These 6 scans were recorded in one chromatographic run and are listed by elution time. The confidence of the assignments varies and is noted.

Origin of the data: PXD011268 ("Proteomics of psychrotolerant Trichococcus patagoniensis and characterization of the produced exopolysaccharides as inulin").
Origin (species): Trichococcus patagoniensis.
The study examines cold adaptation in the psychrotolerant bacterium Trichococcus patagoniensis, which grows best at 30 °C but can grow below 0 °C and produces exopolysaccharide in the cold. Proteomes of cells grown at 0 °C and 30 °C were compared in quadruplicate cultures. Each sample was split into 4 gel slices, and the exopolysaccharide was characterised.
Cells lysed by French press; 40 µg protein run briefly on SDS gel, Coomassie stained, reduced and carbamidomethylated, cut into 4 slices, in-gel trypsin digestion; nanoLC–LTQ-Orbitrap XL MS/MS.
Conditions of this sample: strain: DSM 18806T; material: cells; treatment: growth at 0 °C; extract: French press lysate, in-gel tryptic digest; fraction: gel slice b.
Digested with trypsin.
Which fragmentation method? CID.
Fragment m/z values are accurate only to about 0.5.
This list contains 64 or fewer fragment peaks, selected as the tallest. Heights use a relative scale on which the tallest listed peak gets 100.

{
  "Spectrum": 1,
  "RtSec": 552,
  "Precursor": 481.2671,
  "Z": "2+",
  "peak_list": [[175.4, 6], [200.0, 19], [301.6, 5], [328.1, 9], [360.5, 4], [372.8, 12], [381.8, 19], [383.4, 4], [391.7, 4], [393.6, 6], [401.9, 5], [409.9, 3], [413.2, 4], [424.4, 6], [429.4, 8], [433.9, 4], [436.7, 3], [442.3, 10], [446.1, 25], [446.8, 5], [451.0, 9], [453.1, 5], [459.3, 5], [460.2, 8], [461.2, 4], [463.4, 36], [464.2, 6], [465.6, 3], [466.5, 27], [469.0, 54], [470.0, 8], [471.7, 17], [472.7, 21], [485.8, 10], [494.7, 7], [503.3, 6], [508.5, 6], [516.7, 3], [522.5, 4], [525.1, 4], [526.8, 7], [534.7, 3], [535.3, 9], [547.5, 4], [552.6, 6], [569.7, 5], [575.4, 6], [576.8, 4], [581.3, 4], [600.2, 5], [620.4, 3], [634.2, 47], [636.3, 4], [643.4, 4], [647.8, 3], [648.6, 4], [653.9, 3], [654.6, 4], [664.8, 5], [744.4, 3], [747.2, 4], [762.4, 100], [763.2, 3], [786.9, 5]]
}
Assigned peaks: 503.3 is y4, 634.2 is y5, 762.4 is y6, 381.8 is y6++, 446.1 is y7++, 200.0 is b2, 328.1 is b3, 459.3 is b4, 372.8 is y6-H2O++, 763.2 is y6 isotope
Leading candidate: AKQMTNIR
ID confidence: leaning

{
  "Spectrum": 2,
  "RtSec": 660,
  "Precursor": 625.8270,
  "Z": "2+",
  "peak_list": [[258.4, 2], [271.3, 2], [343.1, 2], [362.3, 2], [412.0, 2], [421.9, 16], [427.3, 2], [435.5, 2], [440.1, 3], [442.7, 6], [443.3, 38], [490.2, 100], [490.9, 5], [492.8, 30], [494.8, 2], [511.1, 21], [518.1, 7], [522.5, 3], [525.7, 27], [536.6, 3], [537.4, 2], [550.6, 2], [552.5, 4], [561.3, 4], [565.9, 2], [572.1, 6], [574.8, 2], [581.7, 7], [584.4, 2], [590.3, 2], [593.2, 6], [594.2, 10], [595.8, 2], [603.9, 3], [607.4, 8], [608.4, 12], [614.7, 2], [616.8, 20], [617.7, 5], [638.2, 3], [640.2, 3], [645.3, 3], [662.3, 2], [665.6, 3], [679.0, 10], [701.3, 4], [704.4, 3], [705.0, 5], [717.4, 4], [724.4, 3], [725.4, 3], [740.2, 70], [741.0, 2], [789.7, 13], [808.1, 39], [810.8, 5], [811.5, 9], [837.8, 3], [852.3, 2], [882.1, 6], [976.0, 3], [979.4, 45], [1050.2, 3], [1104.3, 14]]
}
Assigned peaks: no ion series assigned
Leading candidate: no confident match

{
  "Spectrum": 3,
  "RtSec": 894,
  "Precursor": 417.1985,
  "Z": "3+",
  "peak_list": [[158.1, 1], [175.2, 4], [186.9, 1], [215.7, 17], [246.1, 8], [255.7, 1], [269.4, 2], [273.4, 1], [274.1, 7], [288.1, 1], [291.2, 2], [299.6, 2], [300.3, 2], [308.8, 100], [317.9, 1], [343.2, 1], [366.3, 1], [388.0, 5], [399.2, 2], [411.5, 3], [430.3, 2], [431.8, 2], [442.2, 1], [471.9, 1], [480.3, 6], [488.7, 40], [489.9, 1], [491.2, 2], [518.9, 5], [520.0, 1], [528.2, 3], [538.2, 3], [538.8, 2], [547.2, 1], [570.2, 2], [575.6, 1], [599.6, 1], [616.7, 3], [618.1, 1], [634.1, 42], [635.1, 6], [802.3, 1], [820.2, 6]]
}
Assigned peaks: no ion series assigned
Leading candidate: none found

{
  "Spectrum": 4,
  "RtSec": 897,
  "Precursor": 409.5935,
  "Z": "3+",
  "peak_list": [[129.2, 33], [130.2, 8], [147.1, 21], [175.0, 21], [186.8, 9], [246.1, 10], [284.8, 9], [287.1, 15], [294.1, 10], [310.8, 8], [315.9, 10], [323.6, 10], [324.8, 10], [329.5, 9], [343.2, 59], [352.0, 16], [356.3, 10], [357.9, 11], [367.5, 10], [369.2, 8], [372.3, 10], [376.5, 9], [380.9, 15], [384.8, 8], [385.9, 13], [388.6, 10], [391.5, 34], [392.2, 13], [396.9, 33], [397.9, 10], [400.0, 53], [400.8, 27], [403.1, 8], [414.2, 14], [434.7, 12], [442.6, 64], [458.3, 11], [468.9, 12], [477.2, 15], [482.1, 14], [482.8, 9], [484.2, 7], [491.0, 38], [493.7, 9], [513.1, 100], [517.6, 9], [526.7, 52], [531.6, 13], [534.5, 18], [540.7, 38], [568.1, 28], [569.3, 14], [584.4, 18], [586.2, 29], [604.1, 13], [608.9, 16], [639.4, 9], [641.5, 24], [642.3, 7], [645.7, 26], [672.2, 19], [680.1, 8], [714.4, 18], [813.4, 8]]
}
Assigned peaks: no ion series assigned
Leading candidate: no confident match

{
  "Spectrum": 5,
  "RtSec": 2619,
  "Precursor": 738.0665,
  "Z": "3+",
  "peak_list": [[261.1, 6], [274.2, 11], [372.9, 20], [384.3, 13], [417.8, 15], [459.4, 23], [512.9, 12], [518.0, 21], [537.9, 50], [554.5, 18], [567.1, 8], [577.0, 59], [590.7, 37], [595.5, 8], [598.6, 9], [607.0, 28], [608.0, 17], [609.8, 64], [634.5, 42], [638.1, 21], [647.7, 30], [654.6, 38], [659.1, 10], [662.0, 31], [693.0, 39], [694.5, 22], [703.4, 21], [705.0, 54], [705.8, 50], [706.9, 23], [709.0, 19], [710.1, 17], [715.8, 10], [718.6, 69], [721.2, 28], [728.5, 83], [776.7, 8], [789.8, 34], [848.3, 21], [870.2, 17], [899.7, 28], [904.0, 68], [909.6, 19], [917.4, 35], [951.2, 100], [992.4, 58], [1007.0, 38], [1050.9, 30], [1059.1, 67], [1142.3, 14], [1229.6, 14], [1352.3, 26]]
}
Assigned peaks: no ion series assigned
Leading candidate: unassigned

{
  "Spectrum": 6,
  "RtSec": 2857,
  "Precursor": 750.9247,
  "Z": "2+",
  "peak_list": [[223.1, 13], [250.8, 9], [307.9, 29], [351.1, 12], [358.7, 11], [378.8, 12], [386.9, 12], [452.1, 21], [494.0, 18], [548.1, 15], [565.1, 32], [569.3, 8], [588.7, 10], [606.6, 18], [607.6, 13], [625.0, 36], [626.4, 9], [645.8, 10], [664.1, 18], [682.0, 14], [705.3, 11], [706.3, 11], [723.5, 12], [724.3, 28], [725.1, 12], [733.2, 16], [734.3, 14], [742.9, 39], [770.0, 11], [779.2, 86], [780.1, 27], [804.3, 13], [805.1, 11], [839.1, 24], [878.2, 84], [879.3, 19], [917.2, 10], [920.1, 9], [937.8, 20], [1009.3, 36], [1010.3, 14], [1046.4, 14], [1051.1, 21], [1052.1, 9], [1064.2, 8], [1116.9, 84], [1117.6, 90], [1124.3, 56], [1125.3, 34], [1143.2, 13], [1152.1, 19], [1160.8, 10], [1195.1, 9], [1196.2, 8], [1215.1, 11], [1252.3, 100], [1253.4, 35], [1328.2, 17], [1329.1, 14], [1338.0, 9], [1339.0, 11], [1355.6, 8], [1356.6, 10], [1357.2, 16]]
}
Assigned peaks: no ion series assigned
Leading candidate: none found